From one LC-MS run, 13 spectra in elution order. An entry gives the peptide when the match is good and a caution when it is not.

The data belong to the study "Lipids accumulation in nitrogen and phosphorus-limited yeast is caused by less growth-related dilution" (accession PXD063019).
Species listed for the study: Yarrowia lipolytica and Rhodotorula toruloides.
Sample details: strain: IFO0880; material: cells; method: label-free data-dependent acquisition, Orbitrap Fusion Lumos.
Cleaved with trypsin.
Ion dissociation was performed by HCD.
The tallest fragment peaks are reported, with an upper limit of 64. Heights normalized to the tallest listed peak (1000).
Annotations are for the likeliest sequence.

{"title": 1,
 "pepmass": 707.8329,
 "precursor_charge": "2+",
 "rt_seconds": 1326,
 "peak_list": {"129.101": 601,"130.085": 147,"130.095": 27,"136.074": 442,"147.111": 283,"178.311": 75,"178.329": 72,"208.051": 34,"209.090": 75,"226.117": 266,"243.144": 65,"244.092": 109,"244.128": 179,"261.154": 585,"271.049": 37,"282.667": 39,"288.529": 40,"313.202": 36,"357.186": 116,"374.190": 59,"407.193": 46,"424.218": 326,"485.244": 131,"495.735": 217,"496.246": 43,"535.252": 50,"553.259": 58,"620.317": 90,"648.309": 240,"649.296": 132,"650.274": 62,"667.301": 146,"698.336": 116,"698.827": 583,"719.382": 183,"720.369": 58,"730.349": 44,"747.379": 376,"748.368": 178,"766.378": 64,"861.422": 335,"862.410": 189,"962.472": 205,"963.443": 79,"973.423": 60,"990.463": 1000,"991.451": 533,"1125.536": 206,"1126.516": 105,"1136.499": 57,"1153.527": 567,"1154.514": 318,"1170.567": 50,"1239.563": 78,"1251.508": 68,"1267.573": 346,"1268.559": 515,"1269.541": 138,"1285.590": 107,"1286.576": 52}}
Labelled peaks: [(147.111, "y1 +K"), (261.154, "y2 +N"), (424.218, "y3 +Y"), (553.259, "y4 +E"), (667.301, "y5 +N"), (766.378, "y6 +V"), (357.186, "b3 +RAE"), (485.244, "b4 +Q"), (648.309, "b5 +Y"), (747.379, "b6 +V"), (374.190, "b6++"), (861.422, "b7 +N"), (990.463, "b8 +E"), (495.735, "b8++"), (1153.527, "b9 +Y"), (1267.573, "b10 +N"), (129.101, "y1-H2O"), (130.085, "y1-NH3"), (243.144, "y2-H2O"), (244.128, "y2-NH3"), (407.193, "y3-NH3"), (535.252, "y4-H2O"), (649.296, "y5-H2O"), (650.274, "y5-NH3"), (748.368, "y6-H2O"), (1239.563, "y10-H2O"), (730.349, "b6-NH3"), (973.423, "b8-NH3"), (1136.499, "b9-NH3"), (620.317, "a5"), (719.382, "a6"), (962.472, "a8"), (1125.536, "a9"), (698.336, "parent-H2O++"), (698.827, "parent-NH3++"), (244.092, "internal NE"), (136.074, "Imm-Y")]
Candidates, best first:
1) RAEQYVNEYNK as its M+1 isotope (leaning, 75%)
2) RAEQ(deam)YVNEYNK (doubtful, 5%)

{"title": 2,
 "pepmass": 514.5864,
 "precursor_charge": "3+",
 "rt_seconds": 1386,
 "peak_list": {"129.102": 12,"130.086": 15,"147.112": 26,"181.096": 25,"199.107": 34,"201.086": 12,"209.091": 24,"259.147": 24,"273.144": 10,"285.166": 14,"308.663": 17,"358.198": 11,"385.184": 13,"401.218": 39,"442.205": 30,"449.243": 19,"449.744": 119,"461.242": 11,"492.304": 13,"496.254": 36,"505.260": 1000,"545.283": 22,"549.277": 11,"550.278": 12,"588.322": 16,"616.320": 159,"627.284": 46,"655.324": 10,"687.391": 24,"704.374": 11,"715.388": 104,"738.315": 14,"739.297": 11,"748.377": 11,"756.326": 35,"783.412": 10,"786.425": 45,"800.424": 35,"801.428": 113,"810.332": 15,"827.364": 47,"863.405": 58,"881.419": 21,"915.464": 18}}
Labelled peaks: [(385.184, "y3 +HQT"), (442.205, "y4 +G"), (627.284, "y6 +NA"), (756.326, "y7 +E"), (827.364, "y8 +A"), (285.166, "b2 +RQ"), (545.283, "b4 +PY"), (273.144, "b4++"), (616.320, "b5 +A"), (308.663, "b5++"), (715.388, "b6 +V"), (358.198, "b6++"), (786.425, "b7 +A"), (915.464, "b8 +E"), (738.315, "y7-H2O"), (739.297, "y7-NH3"), (810.332, "y8-NH3"), (588.322, "a5"), (687.391, "a6")]
Candidates, best first:
1) RQPYAVAENAGHQT (confident, 99%)
Modified residues: none
Elemental formula: C65H100N22O22
Precursor error: -0.6 ppm
Termini: one end was not made by the enzyme
Order taken from the database: R1-Q2, P3-Y4, N9-A10, H12-T14

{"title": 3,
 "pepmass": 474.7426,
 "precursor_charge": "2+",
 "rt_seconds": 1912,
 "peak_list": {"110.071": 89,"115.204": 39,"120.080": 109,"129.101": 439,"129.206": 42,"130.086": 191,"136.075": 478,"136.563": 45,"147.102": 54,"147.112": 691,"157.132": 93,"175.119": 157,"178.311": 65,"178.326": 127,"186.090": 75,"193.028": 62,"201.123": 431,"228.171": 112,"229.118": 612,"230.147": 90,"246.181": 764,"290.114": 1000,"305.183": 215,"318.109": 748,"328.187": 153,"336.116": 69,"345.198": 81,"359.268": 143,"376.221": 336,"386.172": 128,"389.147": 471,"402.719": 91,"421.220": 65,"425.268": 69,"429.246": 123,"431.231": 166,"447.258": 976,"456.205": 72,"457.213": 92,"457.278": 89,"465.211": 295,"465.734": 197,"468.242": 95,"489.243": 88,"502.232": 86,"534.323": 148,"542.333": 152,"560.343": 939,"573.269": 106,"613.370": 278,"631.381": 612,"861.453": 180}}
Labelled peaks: [(147.112, "y1 +K"), (305.183, "y3 +GT"), (376.221, "y4 +A"), (447.258, "y5 +A"), (560.343, "y6 +L"), (631.381, "y7 +A"), (318.109, "b3 +D(-h2o)GY"), (389.147, "b4 +A"), (502.232, "b5 +L"), (573.269, "b6 +A"), (129.101, "y1-H2O"), (130.086, "y1-NH3"), (429.246, "y5-H2O"), (542.333, "y6-H2O"), (613.370, "y7-H2O"), (290.114, "a3"), (136.075, "Imm-Y")]
Candidates, best first:
1) D(-h2o)GYALAAGTK (fairly confident, 85%)
Modified residues: dehydration on D1
Elemental formula: C42H65N11O14
Precursor error: -0.6 ppm
Order taken from the database: D1-Y3, G8-T9

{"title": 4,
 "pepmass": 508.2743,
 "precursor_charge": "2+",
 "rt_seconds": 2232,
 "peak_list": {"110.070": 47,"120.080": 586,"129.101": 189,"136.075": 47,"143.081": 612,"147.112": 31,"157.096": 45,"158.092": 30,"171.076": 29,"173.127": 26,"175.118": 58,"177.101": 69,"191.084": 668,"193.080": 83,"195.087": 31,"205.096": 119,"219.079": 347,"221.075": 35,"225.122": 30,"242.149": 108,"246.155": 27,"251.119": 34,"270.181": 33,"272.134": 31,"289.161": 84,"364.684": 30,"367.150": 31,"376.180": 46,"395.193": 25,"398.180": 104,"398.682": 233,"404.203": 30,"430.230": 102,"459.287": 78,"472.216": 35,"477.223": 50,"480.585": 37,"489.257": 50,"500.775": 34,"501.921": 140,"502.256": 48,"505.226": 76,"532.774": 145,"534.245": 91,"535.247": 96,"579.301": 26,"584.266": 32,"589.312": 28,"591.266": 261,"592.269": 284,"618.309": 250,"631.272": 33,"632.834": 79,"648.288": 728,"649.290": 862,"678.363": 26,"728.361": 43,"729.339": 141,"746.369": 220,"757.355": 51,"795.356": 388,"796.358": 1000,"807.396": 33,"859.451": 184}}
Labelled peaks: [(147.112, "y1 +K"), (376.180, "y3 +ND"), (505.226, "y4 +E"), (618.309, "y5 +L"), (746.369, "y6 +Q"), (859.451, "y7 +I"), (430.230, "y7++"), (157.096, "b2 +GV"), (270.181, "b3 +I"), (728.361, "y6-H2O"), (729.339, "y6-NH3"), (364.684, "y6-H2O++"), (129.101, "a2")]
Candidates, best first:
1) GVIQLENDK (fairly confident, 90%)
Modified residues: none
Elemental formula: C43H74N12O16
Precursor error: -0.5 ppm
Termini: one end was not made by the enzyme
Order taken from the database: G1-V2, N7-D8

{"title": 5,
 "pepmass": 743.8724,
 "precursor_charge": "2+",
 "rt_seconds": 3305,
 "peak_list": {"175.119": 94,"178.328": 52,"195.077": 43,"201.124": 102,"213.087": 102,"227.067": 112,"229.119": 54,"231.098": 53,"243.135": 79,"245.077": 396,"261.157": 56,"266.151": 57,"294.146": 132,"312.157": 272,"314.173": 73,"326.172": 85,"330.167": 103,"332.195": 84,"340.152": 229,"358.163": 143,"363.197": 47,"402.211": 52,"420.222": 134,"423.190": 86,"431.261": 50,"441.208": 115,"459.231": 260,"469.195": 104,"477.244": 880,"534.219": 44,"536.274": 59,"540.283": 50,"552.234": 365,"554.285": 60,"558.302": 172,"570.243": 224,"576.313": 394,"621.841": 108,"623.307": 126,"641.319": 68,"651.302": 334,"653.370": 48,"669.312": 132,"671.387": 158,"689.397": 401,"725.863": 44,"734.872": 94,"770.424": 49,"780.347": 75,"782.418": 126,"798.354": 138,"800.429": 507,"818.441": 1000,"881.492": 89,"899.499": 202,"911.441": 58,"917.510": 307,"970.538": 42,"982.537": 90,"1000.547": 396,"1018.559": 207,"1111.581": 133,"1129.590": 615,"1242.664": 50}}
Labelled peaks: [(175.119, "y1 +R"), (363.197, "y3 +ST"), (420.222, "y4 +G"), (477.244, "y5 +G"), (576.313, "y6 +V"), (689.397, "y7 +L"), (818.441, "y8 +E"), (917.510, "y9 +V"), (1000.547, "y10 +T(-h2o)"), (1129.590, "y11 +E"), (621.841, "y12++ +I"), (245.077, "b2 +ED"), (358.163, "b3 +I"), (570.243, "b5 +ET(-h2o)"), (669.312, "b6 +V"), (798.354, "b7 +E"), (911.441, "b8 +L"), (402.211, "y4-H2O"), (459.231, "y5-H2O"), (558.302, "y6-H2O"), (671.387, "y7-H2O"), (800.429, "y8-H2O"), (899.499, "y9-H2O"), (982.537, "y10-H2O"), (1111.581, "y11-H2O"), (227.067, "b2-H2O"), (340.152, "b3-H2O"), (469.195, "b4-H2O"), (552.234, "b5-H2O"), (651.302, "b6-H2O"), (780.347, "b7-H2O"), (330.167, "a3"), (641.319, "a6"), (734.872, "parent-H2O++"), (195.077, "internal ET(-h2o)-H2O"), (201.124, "internal DI-CO"), (213.087, "internal ET(-h2o)"), (229.119, "internal DI"), (243.135, "internal IE"), (294.146, "internal ET(-h2o)V-H2O"), (312.157, "internal ET(-h2o)V"), (326.172, "internal IET(-h2o)")]
Candidates, best first:
1) EDIET(-h2o)VELVGGSTR (fairly confident, 85%)
Modified residues: dehydration on T5
Elemental formula: C62H103N17O25
Precursor error: -0.6 ppm
Order taken from the database: E1-D2, S12-T13

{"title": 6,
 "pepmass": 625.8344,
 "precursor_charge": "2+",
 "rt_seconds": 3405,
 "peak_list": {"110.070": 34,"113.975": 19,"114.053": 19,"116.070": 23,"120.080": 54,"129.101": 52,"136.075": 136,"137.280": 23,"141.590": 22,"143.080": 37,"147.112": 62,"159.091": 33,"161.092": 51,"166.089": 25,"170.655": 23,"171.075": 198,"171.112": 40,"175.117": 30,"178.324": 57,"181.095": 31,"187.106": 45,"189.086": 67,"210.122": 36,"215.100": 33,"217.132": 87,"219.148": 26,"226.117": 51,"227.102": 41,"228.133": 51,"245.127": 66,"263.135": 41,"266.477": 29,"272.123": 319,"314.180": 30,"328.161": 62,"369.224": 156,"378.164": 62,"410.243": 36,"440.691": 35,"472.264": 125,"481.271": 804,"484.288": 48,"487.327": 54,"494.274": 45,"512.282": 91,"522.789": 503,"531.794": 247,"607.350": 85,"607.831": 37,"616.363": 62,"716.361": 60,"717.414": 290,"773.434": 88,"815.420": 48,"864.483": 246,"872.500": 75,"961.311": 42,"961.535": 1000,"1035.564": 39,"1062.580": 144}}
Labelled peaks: [(147.112, "y1 +K"), (487.327, "y4 +LQV"), (616.363, "y5 +E"), (717.414, "y6 +T"), (864.483, "y7 +F"), (961.535, "y8 +P"), (481.271, "y8++"), (1062.580, "y9 +T"), (531.794, "y9++"), (189.086, "b2 +ST"), (129.101, "y1-H2O"), (472.264, "y8-H2O++"), (522.789, "y9-H2O++"), (171.075, "b2-H2O"), (272.123, "b3-H2O"), (161.092, "a2"), (217.132, "internal PF-CO"), (228.133, "internal QV"), (245.127, "internal PF"), (378.164, "internal FTE"), (716.361, "internal PFTELQ"), (120.080, "Imm-F")]
Candidates, best first:
1) STTPFTELQVK (confident, 99%)
Modified residues: none
Elemental formula: C56H91N13O19
Precursor error: -0.9 ppm
Termini: one end was not made by the enzyme
Order taken from the database: S1-T2, L8-V10

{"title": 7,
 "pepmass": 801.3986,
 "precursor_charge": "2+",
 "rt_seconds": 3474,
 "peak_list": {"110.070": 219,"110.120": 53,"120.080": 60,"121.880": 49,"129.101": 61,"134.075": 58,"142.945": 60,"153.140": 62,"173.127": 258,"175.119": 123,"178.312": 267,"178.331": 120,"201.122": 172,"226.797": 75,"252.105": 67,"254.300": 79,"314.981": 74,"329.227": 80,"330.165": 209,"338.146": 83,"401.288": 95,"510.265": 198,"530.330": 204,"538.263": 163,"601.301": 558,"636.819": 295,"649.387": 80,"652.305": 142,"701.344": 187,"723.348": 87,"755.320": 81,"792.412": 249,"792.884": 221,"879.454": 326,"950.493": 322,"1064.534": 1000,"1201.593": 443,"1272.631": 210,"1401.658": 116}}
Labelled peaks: [(175.119, "y1 +R"), (401.288, "y3 +LL"), (530.330, "y4 +E"), (879.454, "y7 +SFD"), (950.493, "y8 +A"), (1064.534, "y9 +N"), (1201.593, "y10 +H"), (601.301, "y10++"), (1272.631, "y11 +A"), (636.819, "y11++"), (1401.658, "y12 +E"), (701.344, "y12++"), (201.122, "b2 +SI"), (330.165, "b3 +E"), (538.263, "b5 +AH"), (652.305, "b6 +N"), (723.348, "b7 +A"), (173.127, "a2"), (510.265, "a5"), (792.884, "parent-NH3++"), (338.146, "internal EAH"), (110.070, "Imm-H"), (120.080, "Imm-F")]
Candidates, best first:
1) SIEAHNASFDELLR (confident, 99%)
Modified residues: none
Elemental formula: C69H108N20O24
Precursor error: -1.2 ppm
Termini: one end was not made by the enzyme
Order taken from the database: S1-I2, S8-D10

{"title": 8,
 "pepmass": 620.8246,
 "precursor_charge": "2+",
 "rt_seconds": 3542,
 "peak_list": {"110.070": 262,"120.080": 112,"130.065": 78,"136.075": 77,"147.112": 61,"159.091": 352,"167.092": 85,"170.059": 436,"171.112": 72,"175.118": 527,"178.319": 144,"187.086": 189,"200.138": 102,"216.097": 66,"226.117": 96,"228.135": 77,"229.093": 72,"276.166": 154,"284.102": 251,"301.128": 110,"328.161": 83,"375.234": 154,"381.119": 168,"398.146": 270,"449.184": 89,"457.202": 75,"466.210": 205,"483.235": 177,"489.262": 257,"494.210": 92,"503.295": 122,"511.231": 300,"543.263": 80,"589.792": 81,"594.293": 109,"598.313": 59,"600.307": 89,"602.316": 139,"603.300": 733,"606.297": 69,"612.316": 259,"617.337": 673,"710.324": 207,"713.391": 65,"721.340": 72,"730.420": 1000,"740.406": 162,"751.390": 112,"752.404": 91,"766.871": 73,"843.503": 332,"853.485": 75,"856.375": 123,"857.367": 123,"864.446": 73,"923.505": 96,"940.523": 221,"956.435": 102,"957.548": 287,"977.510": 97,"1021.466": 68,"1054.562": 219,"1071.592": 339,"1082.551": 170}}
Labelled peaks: [(175.118, "y1 +R"), (276.166, "y2 +T"), (375.234, "y3 +V"), (503.295, "y4 +Q"), (617.337, "y5 +N"), (730.420, "y6 +L"), (843.503, "y7 +I"), (940.523, "y8 +N(-nh3)"), (1054.562, "y9 +N"), (301.128, "b2 +WN"), (398.146, "b3 +N(-nh3)"), (511.231, "b4 +I"), (600.307, "y5-NH3"), (713.391, "y6-NH3"), (284.102, "b2-NH3"), (381.119, "b3-NH3"), (606.297, "b5-H2O"), (483.235, "a4"), (612.316, "parent-NH3++"), (200.138, "internal LN-CO"), (228.135, "internal LN"), (159.091, "Imm-W")]
Candidates, best first:
1) WNN(-nh3)ILNQVTR (leaning, 70%)

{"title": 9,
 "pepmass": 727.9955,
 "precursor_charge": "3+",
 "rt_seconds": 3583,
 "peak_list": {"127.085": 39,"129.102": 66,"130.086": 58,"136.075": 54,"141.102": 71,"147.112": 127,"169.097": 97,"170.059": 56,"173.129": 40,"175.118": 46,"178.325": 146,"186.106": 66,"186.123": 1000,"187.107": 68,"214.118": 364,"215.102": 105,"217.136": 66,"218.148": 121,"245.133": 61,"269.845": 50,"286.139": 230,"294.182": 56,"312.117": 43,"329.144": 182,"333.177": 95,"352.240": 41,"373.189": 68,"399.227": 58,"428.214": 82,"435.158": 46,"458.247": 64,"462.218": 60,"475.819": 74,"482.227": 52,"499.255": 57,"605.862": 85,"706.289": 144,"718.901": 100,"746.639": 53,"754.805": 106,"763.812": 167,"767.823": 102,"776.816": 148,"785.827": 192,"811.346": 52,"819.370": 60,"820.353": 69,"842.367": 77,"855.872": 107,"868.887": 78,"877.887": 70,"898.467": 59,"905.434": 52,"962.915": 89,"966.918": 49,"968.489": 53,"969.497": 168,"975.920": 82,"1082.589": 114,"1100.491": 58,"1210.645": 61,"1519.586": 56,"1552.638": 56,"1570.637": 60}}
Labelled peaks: [(147.112, "y1 +K"), (218.148, "y2 +A"), (333.177, "y3 +D"), (462.218, "y4 +E"), (706.289, "y6 +DE"), (819.370, "y7 +L"), (1570.637, "y14"), (785.827, "y14++"), (842.367, "y15++ +L"), (877.887, "y16++ +A"), (214.118, "b2 +NV"), (329.144, "b3 +D"), (428.214, "b4 +V"), (499.255, "b5 +A"), (968.489, "b10"), (129.102, "y1-H2O"), (130.086, "y1-NH3"), (1552.638, "y14-H2O"), (776.816, "y14-H2O++"), (868.887, "y16-H2O++"), (975.920, "y18-H2O++"), (312.117, "b3-NH3"), (482.227, "b5-NH3"), (186.123, "a2"), (187.107, "internal VD-CO"), (215.102, "internal VD"), (286.139, "internal DVA")]
Candidates, best first:
1) NVDVALPSATQNELDEEDAK with an aluminium ion in place of three protons (+23.958 Da); the site is not settled (fairly confident, 90%)

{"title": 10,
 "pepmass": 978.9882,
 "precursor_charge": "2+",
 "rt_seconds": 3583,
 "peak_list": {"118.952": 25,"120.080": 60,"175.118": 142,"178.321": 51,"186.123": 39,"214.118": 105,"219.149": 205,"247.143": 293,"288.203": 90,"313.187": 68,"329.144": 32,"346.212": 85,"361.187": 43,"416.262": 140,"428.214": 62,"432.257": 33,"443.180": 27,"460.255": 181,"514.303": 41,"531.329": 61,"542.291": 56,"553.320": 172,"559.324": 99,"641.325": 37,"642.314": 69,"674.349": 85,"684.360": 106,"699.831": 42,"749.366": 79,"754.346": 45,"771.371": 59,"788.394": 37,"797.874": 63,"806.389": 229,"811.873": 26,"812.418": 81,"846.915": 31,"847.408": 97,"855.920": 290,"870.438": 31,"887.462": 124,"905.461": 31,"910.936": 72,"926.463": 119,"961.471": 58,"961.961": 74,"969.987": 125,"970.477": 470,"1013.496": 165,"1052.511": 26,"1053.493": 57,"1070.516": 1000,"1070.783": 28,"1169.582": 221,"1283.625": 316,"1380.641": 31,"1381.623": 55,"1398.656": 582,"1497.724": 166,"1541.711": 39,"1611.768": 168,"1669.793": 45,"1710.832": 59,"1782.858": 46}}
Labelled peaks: [(175.118, "y1 +R"), (288.203, "y2 +I"), (416.262, "y3 +Q"), (553.320, "y4 +H"), (684.360, "y5 +M"), (812.418, "y6 +Q"), (926.463, "y7 +N"), (1013.496, "y8 +S"), (1070.516, "y9 +G"), (1169.582, "y10 +V"), (1283.625, "y11 +N"), (642.314, "y11++"), (1398.656, "y12 +D"), (699.831, "y12++"), (1497.724, "y13 +V"), (749.366, "y13++"), (1611.768, "y14 +N"), (806.389, "y14++"), (1710.832, "y15 +V"), (855.920, "y15++"), (905.461, "y16++ +V"), (247.143, "b2 +FV"), (346.212, "b3 +V"), (460.255, "b4 +N"), (559.324, "b5 +V"), (674.349, "b6 +D"), (788.394, "b7 +N"), (887.462, "b8 +V"), (1541.711, "b14"), (1782.858, "b16 +QI"), (1052.511, "y9-H2O"), (1053.493, "y9-NH3"), (1380.641, "y12-H2O"), (1381.623, "y12-NH3"), (797.874, "y14-NH3++"), (846.915, "y15-H2O++"), (847.408, "y15-NH3++"), (870.438, "b8-NH3"), (219.149, "a2"), (432.257, "a4"), (531.329, "a5"), (969.987, "parent-H2O++"), (970.477, "parent-NH3++"), (186.123, "internal VN-CO"), (214.118, "internal VN"), (313.187, "internal VVN"), (329.144, "internal NVD"), (428.214, "internal VNVD"), (120.080, "Imm-F")]
Candidates, best first:
1) FVVNVDNVGSNQMHQIR (confident, 99%)
Modified residues: none
Elemental formula: C83H133N27O26S
Precursor error: -0.9 ppm
Termini: one end was not made by the enzyme
Order taken from the database: none

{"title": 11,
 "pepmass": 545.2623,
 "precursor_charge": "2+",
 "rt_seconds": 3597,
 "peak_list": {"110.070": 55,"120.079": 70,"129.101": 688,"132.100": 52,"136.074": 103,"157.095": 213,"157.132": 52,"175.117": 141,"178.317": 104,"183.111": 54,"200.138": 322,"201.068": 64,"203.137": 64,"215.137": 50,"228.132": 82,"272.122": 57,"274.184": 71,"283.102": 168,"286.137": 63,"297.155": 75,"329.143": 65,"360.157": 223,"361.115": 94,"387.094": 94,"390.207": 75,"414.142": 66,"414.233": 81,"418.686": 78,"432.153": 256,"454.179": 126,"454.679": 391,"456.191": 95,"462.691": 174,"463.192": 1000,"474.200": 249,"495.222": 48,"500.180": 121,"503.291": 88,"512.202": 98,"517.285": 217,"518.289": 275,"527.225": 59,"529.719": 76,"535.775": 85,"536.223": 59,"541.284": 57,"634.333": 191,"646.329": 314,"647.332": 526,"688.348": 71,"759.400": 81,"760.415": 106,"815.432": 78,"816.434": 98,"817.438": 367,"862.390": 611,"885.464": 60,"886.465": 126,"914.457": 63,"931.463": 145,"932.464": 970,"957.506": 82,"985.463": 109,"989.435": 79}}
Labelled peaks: [(175.117, "y1 +R"), (390.207, "y4 +TGG"), (503.291, "y5 +L"), (634.333, "y6 +M"), (862.390, "y7 +C(nem)"), (228.132, "b2 +NL"), (456.191, "b3 +C(nem)"), (200.138, "a2")]
Candidates, best first:
1) NLC(nem)MLTGGR (leaning, 80%)

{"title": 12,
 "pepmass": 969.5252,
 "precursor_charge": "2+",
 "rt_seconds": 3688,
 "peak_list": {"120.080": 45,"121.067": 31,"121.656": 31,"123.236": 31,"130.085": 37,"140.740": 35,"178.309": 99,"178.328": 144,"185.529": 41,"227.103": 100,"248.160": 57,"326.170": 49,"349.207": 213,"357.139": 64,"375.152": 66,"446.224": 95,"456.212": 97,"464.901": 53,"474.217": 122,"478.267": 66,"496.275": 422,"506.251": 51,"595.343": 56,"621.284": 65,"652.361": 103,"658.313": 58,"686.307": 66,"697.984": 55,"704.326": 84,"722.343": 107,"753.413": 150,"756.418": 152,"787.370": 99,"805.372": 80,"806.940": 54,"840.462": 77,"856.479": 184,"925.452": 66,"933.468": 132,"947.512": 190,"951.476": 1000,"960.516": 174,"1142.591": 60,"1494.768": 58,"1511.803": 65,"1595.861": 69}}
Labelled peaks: [(1511.803, "y14"), (756.418, "y14++"), (806.940, "y15++ +T"), (856.479, "y16++ +V"), (227.103, "b2 +PE"), (326.170, "b3 +V"), (1142.591, "b11"), (1595.861, "b15"), (506.251, "b5-H2O"), (960.516, "parent-H2O++"), (120.080, "Imm-F")]
Candidates, best first:
1) PEVTPTAAVFETPVRPAR (leaning, 80%)

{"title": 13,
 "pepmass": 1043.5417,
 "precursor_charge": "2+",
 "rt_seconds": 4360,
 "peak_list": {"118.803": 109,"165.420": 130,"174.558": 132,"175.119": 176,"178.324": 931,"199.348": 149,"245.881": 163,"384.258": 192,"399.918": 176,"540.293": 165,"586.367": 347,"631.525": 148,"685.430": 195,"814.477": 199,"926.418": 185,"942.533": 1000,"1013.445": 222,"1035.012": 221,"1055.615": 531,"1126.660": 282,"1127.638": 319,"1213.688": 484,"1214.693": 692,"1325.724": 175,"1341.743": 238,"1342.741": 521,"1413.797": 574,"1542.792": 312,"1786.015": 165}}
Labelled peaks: [(175.119, "y1 +R"), (586.367, "y6"), (685.430, "y7 +V"), (814.477, "y8 +E"), (942.533, "y10 +GA"), (1055.615, "y11 +I"), (1126.660, "y12 +A"), (1213.688, "y13 +S"), (1341.743, "y14 +Q"), (384.258, "y3-NH3"), (1013.445, "b11-H2O"), (1035.012, "parent-NH3++"), (1214.693, "y13 13C")]
Candidates, best first:
1) IGGSTEEAQSAIGAEVGGALIR (fairly confident, 90%)
Modified residues: none
Elemental formula: C87H148N26O33
Precursor error: -0.7 ppm
Termini: one end was not made by the enzyme
Order taken from the database: I1-A8, G13-A14, G17-I21